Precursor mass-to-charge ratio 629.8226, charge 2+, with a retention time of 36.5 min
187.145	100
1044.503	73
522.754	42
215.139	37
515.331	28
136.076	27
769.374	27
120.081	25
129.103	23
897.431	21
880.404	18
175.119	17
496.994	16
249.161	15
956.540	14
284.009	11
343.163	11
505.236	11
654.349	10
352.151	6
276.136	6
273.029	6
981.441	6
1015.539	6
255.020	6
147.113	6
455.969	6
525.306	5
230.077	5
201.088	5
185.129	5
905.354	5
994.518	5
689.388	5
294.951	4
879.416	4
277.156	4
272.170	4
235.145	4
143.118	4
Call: TLFQDESYKK (very high)
Molecular formula: C57H87N13O19 | Error: +5.2 ppm | Explained intensity: 67% | Neutral mass: 1257.631 Da
Peak labels: [(120.08, "imm F"), (129.10, "y1-H2O"), (136.08, "imm Y"), (147.11, "y1"), (187.15, "a2"), (215.14, "b2"), (276.14, "internal-FQ"), (522.75, "y8++"), (525.31, "y4"), (654.35, "y5"), (769.37, "y6"), (879.42, "y7-H2O"), (880.40, "y7-NH3"), (897.43, "y7"), (1044.50, "y8")]

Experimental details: Organism: Homo sapiens. Tandem mass spectra were obtained by HCD.